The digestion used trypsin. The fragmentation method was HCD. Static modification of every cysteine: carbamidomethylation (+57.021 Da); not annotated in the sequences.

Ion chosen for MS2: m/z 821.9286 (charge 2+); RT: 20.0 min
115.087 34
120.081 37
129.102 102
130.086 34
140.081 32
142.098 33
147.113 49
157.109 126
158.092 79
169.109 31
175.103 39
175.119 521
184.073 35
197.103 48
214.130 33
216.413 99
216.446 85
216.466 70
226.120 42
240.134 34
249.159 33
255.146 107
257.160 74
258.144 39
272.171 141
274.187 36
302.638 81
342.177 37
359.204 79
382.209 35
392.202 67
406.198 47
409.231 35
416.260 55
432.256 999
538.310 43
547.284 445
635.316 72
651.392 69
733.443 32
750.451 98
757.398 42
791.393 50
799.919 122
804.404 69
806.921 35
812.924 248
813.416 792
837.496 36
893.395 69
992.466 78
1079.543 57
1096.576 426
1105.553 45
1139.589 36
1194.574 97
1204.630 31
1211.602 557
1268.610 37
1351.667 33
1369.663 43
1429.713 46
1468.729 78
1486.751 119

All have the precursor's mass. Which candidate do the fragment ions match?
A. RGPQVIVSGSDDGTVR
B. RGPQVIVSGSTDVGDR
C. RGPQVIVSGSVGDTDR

Choice A, RGPQVIVSGSDDGTVR. Match counts for b and y ions: 16 for A, 13 for B and 13 for C.

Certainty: very high, 99%
Peak annotations: {"432.256": "y4", "813.416": "precursor-NH3^2", "1211.602": "b12", "175.119": "y1", "547.284": "y5", "1096.576": "b11", "812.924": "precursor-H2O^2", "157.109": "y1-H2O", "1486.751": "y15", "1194.574": "b12-NH3", "158.092": "y1-NH3", "1468.729": "b15", "992.466": "y10", "257.160": "y2-NH3", "893.395": "y9", "651.392": "b6", "1079.543": "b11-NH3", "197.103": "b2-NH3", "1105.553": "y11", "1369.663": "b14", "538.310": "b5", "226.120": "int PQ", "258.144": "int GTV", "837.496": "b8", "274.187": "y2", "382.209": "int GPQV", "240.134": "int GTV-H2O", "214.130": "b2", "1351.667": "b14-H2O", "733.443": "b7-NH3"}